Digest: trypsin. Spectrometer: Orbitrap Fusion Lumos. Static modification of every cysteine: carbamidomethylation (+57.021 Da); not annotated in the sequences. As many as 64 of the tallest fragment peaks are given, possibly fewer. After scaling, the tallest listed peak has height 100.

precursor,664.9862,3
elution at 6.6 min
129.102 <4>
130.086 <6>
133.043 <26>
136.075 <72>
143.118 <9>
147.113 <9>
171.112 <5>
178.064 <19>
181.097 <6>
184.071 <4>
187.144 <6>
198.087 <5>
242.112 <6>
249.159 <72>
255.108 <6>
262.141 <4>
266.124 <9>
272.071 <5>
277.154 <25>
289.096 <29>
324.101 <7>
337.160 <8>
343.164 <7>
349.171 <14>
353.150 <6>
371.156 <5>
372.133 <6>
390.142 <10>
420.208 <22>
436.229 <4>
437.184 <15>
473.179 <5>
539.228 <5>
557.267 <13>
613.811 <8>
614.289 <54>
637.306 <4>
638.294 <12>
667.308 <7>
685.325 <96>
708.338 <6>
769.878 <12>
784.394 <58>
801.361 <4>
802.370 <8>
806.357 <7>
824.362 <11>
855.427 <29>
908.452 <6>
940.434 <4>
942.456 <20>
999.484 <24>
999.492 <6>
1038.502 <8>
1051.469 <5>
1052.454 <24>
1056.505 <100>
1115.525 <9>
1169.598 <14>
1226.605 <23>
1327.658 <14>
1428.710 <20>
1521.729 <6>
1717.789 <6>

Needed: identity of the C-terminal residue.
Lysine, symbol K.

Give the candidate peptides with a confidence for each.
LYCQTTGLGGSAVAGHASDK, confident, 99%

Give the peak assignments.
129.102 (y1-H2O), 130.086 (y1-NH3), 133.043 (Imm-C(cam)), 136.075 (Imm-Y), 143.118 (internal GL-CO), 147.113 (y1), 171.112 (internal GL), 249.159 (a2), 262.141 (y2), 266.124 (internal AGH), 277.154 (b2), 289.096 (internal CQ), 324.101 (internal YC), 337.160 (internal AGHA), 343.164 (y7²⁺), 349.171 (y3), 372.133 (internal CQT-H2O), 390.142 (internal CQT), 420.208 (y4), 437.184 (b3), 557.267 (y5), 613.811 (y14²⁺), 614.289 (y6), 667.308 (y7-H2O), 685.325 (y7), 769.878 (y17-H2O²⁺), 784.394 (y8), 806.357 (b7-H2O), 824.362 (b7), 855.427 (y9), 940.434 (y19²⁺), 942.456 (y10), 999.484 (y11), 1038.502 (y12-H2O), 1056.505 (y12), 1169.598 (y13), 1226.605 (y14), 1327.658 (y15), 1428.710 (y16)

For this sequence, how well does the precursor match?
Compared with the calculated m/z (664.9863), the error amounts to -0.2 ppm.

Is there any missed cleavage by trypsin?
It has none.